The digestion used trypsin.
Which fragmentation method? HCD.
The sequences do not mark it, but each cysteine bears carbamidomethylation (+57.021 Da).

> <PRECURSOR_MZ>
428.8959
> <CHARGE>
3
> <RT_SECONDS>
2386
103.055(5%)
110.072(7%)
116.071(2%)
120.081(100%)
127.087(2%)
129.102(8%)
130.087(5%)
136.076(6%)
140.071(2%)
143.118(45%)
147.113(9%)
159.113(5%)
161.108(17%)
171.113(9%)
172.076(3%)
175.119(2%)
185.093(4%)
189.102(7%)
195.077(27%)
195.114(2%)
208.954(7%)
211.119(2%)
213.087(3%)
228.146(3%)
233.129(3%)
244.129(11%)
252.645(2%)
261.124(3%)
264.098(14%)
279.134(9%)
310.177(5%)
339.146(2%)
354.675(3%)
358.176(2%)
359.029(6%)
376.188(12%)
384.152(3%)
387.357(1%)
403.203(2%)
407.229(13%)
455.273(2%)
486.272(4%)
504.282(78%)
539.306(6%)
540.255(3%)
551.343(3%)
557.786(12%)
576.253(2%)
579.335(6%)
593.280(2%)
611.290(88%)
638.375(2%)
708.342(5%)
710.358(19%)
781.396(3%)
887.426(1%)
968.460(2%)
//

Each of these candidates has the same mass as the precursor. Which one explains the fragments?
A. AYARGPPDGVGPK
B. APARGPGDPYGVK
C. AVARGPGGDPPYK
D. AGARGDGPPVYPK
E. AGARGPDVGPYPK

AVARGPGGDPPYK (C).

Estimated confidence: very strong, 99%
What each peak is:
m/z 147.113: y1
m/z 310.177: y2
m/z 407.229: y3
m/z 504.282: y4
m/z 252.645: y4^2
m/z 887.426: y9
m/z 557.786: y11^2
m/z 171.113: b2
m/z 455.273: b5
m/z 781.396: b9
m/z 129.102: y1-H2O
m/z 130.087: y1-NH3
m/z 486.272: y4-H2O
m/z 244.129: y4-NH3^2
m/z 358.176: y7-H2O^2
m/z 143.118: a2
m/z 136.076: imm. Y